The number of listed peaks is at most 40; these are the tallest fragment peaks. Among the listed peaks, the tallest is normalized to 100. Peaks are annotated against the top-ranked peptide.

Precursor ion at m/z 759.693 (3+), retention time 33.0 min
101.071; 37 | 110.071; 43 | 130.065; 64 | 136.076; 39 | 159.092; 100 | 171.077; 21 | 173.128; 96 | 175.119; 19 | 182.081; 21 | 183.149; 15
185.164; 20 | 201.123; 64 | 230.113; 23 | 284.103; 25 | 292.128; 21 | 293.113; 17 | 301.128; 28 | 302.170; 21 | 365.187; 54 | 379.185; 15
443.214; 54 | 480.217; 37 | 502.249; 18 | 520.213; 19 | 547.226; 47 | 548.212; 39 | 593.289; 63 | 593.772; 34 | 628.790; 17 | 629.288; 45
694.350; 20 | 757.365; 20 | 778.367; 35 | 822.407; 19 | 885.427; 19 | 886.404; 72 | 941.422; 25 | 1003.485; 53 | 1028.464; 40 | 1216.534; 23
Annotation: {"101.071": "a1", "110.071": "H immonium", "136.076": "Y immonium", "159.092": "W immonium", "182.081": "y1", "230.113": "internal TQ", "292.128": "y2-H2O", "293.113": "y2-NH3", "301.128": "internal WN", "379.185": "b7-H2O²⁺", "443.214": "b8-H2O²⁺", "480.217": "internal PASSH", "502.249": "y9²⁺", "547.226": "b5-H2O", "548.212": "b5-NH3", "593.772": "b10-NH3²⁺", "628.790": "b11-H2O²⁺", "629.288": "b11-NH3²⁺", "757.365": "b7-H2O", "885.427": "b8-H2O", "886.404": "b8-NH3", "1003.485": "y9"}
Leading candidate: QPDSHPIQWNAPASSHITQY
How sure: 0.60
Lower-ranked matches: anything else - 0.40
Observed mass: 2276.057 Da

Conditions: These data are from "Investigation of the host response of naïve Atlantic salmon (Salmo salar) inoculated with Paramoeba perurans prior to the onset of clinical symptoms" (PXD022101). The sample material stems from Salmo salar. Sample details: material: blood serum. The proteins had been digested by trypsin. Run on Q Exactive, fragmented with HCD.